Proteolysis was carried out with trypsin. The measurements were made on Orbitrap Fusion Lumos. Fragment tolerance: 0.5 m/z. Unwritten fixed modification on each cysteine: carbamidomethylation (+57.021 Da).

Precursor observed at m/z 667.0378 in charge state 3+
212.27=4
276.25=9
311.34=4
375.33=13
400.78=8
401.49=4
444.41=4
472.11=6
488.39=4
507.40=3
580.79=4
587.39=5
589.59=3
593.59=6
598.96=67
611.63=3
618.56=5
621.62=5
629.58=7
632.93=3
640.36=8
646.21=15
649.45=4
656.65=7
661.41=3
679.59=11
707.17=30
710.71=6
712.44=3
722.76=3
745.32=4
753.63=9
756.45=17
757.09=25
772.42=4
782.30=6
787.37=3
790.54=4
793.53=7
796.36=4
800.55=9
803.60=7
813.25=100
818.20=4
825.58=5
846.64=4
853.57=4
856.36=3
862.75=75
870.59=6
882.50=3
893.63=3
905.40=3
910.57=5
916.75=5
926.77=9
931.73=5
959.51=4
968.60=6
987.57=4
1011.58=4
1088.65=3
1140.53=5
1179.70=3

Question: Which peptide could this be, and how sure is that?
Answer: M[+15.9949]KVLVTDPIADAGLDRLR (very high)

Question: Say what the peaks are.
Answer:
y3+ 444.41
y7+ 800.55
y7++ 400.78
y11++ 598.96
y12++ 656.65
y13++ 707.17
y14++ 756.45
y15++ 813.25
y16++ 862.75
y17++ 926.77
b2+ 276.25
b3+ 375.33
b4+ 488.39
b5+ 587.39
b7+ 803.60
b9++ 507.40

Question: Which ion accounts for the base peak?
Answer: m/z 813.25 corresponds to y15++, i.e. the last 15 residues (LVTDPIADAGLDRLR), charge 2+.

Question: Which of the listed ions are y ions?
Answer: y3, y7, y11, y12, y13, y14, y15, y16 and y17.

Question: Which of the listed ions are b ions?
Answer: b2, b3, b4, b5, b7 and b9.

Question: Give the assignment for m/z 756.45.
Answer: At m/z 756.45 the ion is y14++, which denotes the last 14 residues (VTDPIADAGLDRLR), charge 2+.